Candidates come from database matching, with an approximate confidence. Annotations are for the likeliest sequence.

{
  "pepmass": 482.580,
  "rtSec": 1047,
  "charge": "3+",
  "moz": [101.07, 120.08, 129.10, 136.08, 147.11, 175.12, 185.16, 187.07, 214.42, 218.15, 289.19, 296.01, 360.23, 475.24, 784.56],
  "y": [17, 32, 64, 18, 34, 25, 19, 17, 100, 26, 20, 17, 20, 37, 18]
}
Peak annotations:
| m/z | ion |
|---|---|
| 147.11 | y1 +K |
| 218.15 | y2 +A |
| 289.19 | y3 +A |
| 360.23 | y4 +A |
| 475.24 | y5 +D |
| 129.10 | y1-H2O |
ID: KTDLNANDVDAAAK
ID confidence: 90%
Modifications: none | Elemental formula: C59H100N18O24 | Bonds covered: 5 of 13 | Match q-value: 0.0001 | From protein: Large ribosomal subunit protein uL11 (rplK, P9WHE5) | Location: 115-128

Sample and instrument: Species: Mycobacterium tuberculosis. Recorded for this sample: material: cells; medium: Middlebrook 7H9 with OADC; extract: whole-cell lysate, in-gel trypsin digest. Peptides were generated by digestion with trypsin. Acquisition was done on Q Exactive.